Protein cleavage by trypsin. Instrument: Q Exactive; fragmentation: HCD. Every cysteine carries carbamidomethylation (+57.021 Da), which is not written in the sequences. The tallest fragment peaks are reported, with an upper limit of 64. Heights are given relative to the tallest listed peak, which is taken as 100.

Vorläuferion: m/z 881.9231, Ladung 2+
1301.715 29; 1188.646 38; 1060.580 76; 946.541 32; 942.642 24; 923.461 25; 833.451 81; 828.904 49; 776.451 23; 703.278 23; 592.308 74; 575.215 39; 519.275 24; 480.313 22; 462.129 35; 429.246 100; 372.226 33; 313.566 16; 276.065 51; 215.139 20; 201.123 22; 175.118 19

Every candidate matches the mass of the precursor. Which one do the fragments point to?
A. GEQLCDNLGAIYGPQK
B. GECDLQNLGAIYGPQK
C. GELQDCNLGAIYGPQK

B, i.e. GECDLQNLGAIYGPQK.

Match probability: 99%
Peak labels:
y3: 372.226
y4: 429.246
y5: 592.308
y8: 833.451
y9: 946.541
y10: 1060.580
y11: 1188.646
y12: 1301.715
b4: 462.129
b5: 575.215
b6: 703.278
CD internal: 276.065